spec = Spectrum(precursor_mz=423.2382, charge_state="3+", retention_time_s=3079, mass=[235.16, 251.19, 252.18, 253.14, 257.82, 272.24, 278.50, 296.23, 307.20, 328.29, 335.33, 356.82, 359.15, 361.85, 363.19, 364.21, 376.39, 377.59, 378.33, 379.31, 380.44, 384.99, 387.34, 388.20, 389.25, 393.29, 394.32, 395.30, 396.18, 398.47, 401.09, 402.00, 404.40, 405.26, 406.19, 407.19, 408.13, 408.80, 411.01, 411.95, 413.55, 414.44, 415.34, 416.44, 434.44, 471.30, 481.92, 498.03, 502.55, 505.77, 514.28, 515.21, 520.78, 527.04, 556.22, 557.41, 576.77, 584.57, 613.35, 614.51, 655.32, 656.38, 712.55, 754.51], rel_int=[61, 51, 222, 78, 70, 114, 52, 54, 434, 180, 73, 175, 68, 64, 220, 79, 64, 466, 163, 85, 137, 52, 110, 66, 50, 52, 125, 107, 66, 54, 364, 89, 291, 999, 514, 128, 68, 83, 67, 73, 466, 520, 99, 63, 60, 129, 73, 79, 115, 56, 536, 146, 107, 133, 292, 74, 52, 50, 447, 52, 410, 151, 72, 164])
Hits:
- NINDVVVIEPR (high, 99%)
Modified residues: none; Elemental formula: C55H94N16O18; Calculated mass: 1266.6932 Da; Explained intensity: 40%; Cleavages seen: 6 of 10; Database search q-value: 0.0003; Precursor neutral mass: 1266.693 Da; Order taken from the database: N1-I2, N3-V5, P10-R11
Explained peaks: y2 272.24, y3 401.09, y4 514.28, y5 613.35, y5++ 307.20, y6 712.55, y6++ 356.82, y9++ 520.78, b5 556.22, b6 655.32, b6++ 328.29, b7 754.51, b7++ 377.59, y3 isotope 402.00, y4 isotope 515.21, b5 isotope 557.41, y5 isotope 614.51, b6 isotope 656.38

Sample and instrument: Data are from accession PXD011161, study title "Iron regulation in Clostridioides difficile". The sample derives from Clostridioides difficile 050-P50-2011. The proteins underwent trypsin digestion. The fragmentation method was CID, and the measurements were made on LTQ Orbitrap Elite. The fragment scans are low resolution (about ±0.5 m/z).